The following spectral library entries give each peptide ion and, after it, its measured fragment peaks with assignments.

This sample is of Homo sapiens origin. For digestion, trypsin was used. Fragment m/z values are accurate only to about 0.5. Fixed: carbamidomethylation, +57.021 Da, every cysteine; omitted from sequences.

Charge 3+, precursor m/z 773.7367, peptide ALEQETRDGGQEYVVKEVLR
157.04; 853 [y1-H2O or a2]
175.02; 384 [y1]
185.17; 601 [b2]
187.06; 486
228.14; 197
243.09; 217
258.08; 320
372.14; 207 [y6++]
387.15; 282 [y3]
503.30; 249 [y8++]
516.27; 511 [y4]
593.16; 206 [b11++]
644.35; 756 [y5]
645.29; 373 [y5 isotope]
657.76; 432 [b12++]
658.37; 330
712.20; 240
712.51; 254 [y18+++]
739.39; 327 [b13++]
743.46; 999 [y6]
744.51; 503 [y6 isotope]
750.25; 285 [y19+++]
758.42; 194
765.21; 238
767.93; 411 [precursor-H2O+++]
842.49; 560 [y7]
843.44; 226 [y7 isotope]
874.94; 280 [y15++]
930.51; 226 [y16-H2O++]
939.45; 373 [y16++]
939.99; 402
1003.43; 407
1003.95; 423 [y17++]
1004.41; 275
1005.51; 257
1060.04; 306
1067.95; 309
1068.44; 967 [y18++]
1069.05; 605
1314.57; 392 [b12]
Confidence in the match: 99%

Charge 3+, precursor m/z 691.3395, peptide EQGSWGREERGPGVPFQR
159.09; 40 [Imm-W]
175.11; 118 [y1]
240.09; 43 [b2-H2O]
258.19; 36 [b2]
507.37; 74 [y9++]
547.34; 94 [y4]
571.78; 155 [y10++]
572.40; 193
608.31; 73 [b10++]
636.72; 64
637.31; 40
648.25; 126
648.66; 183 [y17+++]
649.16; 166
679.92; 55
680.35; 68
685.75; 999
686.70; 65
705.92; 34
734.30; 77
734.99; 100
754.93; 37
763.28; 70 [b14++]
763.86; 40
827.83; 34
857.43; 77 [y8]
858.42; 34 [y8 isotope]
871.37; 42
885.33; 54 [b16++]
885.98; 35
899.45; 104
899.82; 60
900.35; 120
930.42; 78 [b8]
931.30; 58 [b8 isotope]
949.43; 75 [b17++]
949.88; 48
950.31; 78
958.35; 35
958.87; 42
Confidence in the match: 99%

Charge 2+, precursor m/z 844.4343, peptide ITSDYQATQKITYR
136.05; 301 [Imm-Y]
175.11; 349 [y1]
187.10; 375 [a2]
215.11; 430 [b2]
284.09; 155 [b3-H2O]
292.13; 176
304.06; 208
338.20; 206 [y2]
417.18; 280 [b4]
439.17; 692 [y3]
458.25; 199
552.27; 503 [y4]
636.28; 518 [y10++]
636.81; 200
680.31; 281 [y5 or a6]
693.77; 230 [y11++]
694.43; 144
728.68; 155
737.27; 381
737.86; 429 [y12++]
779.25; 196 [b7]
787.82; 449 [y13++]
788.39; 442
808.42; 344 [y6]
826.44; 221
827.01; 196
835.35; 397 [precursor-H2O++]
835.76; 162
836.07; 197
909.50; 694 [y7]
910.37; 257 [y7 isotope]
980.50; 999 [y8]
981.53; 333 [y8 isotope]
1108.62; 752 [y9]
1109.49; 211 [y9 isotope]
1271.61; 268 [y10]
1272.55; 144 [y10 isotope]
1386.62; 181 [y11]
1473.71; 313 [y12]
1474.64; 229 [y12 isotope]
Confidence in the match: 99%